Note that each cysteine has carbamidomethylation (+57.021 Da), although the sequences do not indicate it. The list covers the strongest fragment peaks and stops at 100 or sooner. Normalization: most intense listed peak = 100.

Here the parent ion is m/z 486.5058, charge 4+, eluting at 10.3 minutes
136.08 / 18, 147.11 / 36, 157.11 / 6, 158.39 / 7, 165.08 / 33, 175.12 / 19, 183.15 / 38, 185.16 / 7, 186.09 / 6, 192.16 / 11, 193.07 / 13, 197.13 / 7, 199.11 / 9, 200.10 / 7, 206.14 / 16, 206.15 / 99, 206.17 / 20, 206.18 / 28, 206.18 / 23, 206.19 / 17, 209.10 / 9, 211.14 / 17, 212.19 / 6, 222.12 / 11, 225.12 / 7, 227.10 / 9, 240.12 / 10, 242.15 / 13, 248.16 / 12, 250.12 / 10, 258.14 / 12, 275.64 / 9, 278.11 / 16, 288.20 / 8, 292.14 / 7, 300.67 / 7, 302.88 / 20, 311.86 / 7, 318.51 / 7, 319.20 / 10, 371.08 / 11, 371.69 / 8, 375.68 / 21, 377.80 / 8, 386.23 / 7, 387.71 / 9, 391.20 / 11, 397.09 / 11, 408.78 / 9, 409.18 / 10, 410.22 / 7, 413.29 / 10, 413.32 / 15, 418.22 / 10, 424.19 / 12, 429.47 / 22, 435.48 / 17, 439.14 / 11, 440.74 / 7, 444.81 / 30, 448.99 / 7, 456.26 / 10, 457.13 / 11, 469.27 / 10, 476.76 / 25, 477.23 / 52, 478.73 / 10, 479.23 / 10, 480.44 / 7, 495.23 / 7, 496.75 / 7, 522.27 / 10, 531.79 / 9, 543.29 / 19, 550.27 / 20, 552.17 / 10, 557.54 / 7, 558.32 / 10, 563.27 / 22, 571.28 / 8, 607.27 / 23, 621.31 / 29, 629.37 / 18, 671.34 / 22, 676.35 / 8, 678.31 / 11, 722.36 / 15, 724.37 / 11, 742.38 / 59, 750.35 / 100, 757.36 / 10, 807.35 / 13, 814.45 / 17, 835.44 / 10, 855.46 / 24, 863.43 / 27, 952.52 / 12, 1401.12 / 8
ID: K(fo)GQHAAEIQPLAQSHATK [80%]; (fo)-KGQHAAEIQPLAQSHATK [10%]
Protein match: Myoglobin (Mb, P04247)
Observed mass: 1941.994 Da
Ions assigned, assuming the first: [(147.11, "y1"), (240.12, "b4++"), (248.16, "y2"), (275.64, "b5++"), (319.20, "y3"), (371.69, "y7++"), (375.68, "b7++"), (409.18, "internal HAAE"), (424.19, "internal AQSH"), (456.26, "y4"), (476.76, "y9++"), (479.23, "b4"), (531.79, "y10-H2O++"), (543.29, "y5"), (550.27, "b5"), (621.31, "b6"), (671.34, "y6"), (722.36, "a7"), (724.37, "y7-H2O"), (742.38, "y7"), (750.35, "b7"), (835.44, "a8"), (855.46, "y8"), (863.43, "b8"), (952.52, "y9")]

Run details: The sample was taken from Mus musculus. Recorded for this sample: treatment: anti-MCCA antibody pull-down. The digesting enzyme was trypsin. Data were collected with HCD fragmentation on Q Exactive.